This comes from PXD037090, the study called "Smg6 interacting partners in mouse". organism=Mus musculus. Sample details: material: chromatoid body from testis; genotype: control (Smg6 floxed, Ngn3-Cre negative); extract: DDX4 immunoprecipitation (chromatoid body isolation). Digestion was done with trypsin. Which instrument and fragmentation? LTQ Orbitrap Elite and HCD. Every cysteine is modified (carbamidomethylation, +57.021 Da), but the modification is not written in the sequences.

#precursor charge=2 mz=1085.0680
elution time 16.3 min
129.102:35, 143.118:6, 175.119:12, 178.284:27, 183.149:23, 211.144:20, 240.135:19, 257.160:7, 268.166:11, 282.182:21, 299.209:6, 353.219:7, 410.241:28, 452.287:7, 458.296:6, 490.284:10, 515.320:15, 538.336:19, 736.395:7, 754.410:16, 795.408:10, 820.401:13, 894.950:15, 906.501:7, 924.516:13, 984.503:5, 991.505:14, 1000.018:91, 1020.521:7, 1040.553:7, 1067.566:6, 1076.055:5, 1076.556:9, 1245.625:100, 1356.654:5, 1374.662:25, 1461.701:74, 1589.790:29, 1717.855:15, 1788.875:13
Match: AVPIAQKSEPQSLSNEALMR - 99%
Formula: C92H157N27O31S
Calculated mass: 2168.1260 Da
Precursor mass error: -2.1 ppm
Explained intensity: 79%
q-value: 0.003
Peptide ends: one end was not made by the enzyme
Explained peaks: 175.119 [y1]; 490.284 [y4]; 820.401 [y7]; 1020.521 [y9]; 1245.625 [y11]; 1374.662 [y12]; 1461.701 [y13]; 1589.790 [y14]; 795.408 [y14++]; 1717.855 [y15]; 894.950 [y16++]; 1000.018 [y18++]; 268.166 [b3]; 452.287 [b5]; 924.516 [b9]; 1356.654 [y12-H2O]; 991.505 [y18-NH3++]; 1040.553 [y19-H2O++]; 906.501 [b9-H2O]; 143.118 [a2]; 1076.055 [prec-H2O++]; 1076.556 [prec-NH3++]; 183.149 [internal PI-CO]; 211.144 [internal PI]; 257.160 [internal QK]; 282.182 [internal PIA]; 410.241 [internal PIAQ]; 538.336 [internal PIAQK]